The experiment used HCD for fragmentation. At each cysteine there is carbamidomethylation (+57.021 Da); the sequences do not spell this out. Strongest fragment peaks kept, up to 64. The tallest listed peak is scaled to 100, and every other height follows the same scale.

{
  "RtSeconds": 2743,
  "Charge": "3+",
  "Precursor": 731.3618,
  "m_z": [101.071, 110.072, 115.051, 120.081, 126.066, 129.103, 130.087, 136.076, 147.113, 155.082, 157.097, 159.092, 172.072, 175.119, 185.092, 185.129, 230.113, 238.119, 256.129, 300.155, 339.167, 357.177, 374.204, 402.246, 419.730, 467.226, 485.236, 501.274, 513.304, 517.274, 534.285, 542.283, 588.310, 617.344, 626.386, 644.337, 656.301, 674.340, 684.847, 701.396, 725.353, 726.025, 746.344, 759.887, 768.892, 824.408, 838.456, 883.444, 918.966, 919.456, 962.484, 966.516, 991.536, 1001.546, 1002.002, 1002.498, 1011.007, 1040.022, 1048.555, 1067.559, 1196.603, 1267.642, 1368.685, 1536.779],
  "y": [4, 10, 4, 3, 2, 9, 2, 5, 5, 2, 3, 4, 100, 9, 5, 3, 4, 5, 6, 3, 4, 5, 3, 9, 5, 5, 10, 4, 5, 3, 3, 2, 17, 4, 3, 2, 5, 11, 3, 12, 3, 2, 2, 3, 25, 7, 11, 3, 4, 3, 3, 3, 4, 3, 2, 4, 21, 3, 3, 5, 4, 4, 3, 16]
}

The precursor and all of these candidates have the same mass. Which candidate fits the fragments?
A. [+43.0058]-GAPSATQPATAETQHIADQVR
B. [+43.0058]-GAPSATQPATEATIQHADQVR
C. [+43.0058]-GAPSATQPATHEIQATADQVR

Select A ([+43.0058]-GAPSATQPATAETQHIADQVR). Matched b and y ions per candidate: 23 for A, 18 for B and 17 for C.

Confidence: 99%
Matched peaks:
Q immonium	101.07
H immonium	110.07
PS-28 internal	157.10
b_2	172.07
y_1	175.12
PS internal	185.09
IA internal	185.13
TQ internal	230.11
APS-18 internal	238.12
APS internal	256.13
IAD internal	300.16
PSAT internal	357.18
y_3	402.25
y_7^2	419.73
PSATQ internal	485.24
y_4	517.27
y_9^2	534.29
y_5	588.31
b_7	656.30
y_19^3	674.34
y_12^2	684.85
y_6	701.40
precursor-18^3	725.35
b_15^2	746.34
y_14-18^2	759.89
y_14^2	768.89
y_15-17^2	824.41
y_7	838.46
y_16^2	883.44
y_17^2	918.97
y_18^2	962.48
y_8	966.52
y_19-18^2	1002.00
y_19-17^2	1002.50
y_19^2	1011.01
y_9	1067.56
y_10	1196.60
y_11	1267.64
y_12	1368.69
y_14	1536.78